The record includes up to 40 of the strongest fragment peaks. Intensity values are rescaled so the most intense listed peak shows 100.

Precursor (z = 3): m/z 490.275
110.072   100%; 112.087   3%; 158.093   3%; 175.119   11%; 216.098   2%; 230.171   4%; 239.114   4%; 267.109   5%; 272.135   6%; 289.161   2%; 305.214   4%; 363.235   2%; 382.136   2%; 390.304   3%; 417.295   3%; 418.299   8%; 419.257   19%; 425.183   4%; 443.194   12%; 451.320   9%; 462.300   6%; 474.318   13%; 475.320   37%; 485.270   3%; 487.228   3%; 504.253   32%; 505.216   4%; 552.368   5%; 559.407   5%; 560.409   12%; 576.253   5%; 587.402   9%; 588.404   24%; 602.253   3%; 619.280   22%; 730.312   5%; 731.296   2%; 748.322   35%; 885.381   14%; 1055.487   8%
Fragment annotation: 451.320 is y1 +K(tmtpro), 552.368 is y2 +T, 505.216 is b4, 576.253 is b5 +A, 110.072 is imm H, 305.214 is cleaved tag
Match: (ac)-TSHHAIEVTK(tmtpro) [90%]
Molecular formula: C58[13C]7H106N16[15N]2O20; Bond coverage: 4 of 9; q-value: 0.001; Order not fixed by the main ion series: T1-H4, I6-V8

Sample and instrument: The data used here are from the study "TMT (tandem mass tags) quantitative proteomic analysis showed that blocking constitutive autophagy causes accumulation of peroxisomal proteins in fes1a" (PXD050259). The sample derives from Arabidopsis thaliana. The sample: material: seedlings; medium: MS solid medium. Digestion protease: trypsin. Fragmentation was carried out by HCD, with Q Exactive HF as the instrument.